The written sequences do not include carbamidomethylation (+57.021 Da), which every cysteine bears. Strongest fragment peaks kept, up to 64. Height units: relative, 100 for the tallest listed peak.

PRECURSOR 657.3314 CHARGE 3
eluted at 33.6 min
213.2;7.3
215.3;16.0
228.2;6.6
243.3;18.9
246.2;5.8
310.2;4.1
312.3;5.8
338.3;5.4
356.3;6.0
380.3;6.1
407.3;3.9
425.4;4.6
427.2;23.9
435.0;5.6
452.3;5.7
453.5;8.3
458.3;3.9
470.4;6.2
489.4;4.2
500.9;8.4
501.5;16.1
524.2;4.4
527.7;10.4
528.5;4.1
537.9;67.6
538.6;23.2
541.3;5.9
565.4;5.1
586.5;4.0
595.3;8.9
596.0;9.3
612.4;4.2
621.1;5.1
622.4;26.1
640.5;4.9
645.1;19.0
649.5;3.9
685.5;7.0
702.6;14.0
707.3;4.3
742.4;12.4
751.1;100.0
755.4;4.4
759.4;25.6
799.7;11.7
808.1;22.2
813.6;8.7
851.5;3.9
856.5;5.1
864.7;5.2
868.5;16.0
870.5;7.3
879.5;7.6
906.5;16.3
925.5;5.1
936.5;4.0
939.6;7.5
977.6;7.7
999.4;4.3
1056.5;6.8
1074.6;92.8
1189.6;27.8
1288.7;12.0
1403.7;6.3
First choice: ELINPDVDPAFHGIYNR - 0.99
Elemental formula: C89H132N24O27
Share of listed intensity explained: 65%
Order not fixed by the main ion series: E1-L2, I14-R17
Fragment annotation:
215.3	a2
243.3	b2
338.3	b3-H2O
356.3	b3
380.3	y6++
470.4	b4
489.4	y8++
500.9	y13+++
537.9	y9++
565.4	y4
595.3	y10++
622.4	y5
645.1	y11++
702.6	y12++
742.4	y6-NH3 or y13-NH3++
751.1	y13++
759.4	y6
808.1	y14++
864.7	y15++
906.5	y7
977.6	y8
1074.6	y9
1189.6	y10
1288.7	y11
1403.7	y12

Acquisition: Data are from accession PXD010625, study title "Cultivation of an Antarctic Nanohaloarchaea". Recorded for this sample: run type: fraction series; organism: Candidatus Nanohaloarchaeum antarcticus with Halorubrum lacusprofundi (enrichment co-culture); material: cells (whole cell protein extract); extract: SDS-PAGE gel slice, in-gel trypsin digest; fraction: gel slice below 52 kDa. Protease for the digest: trypsin. Run on Orbitrap Fusion Lumos. Fragment tolerance: 0.5 m/z.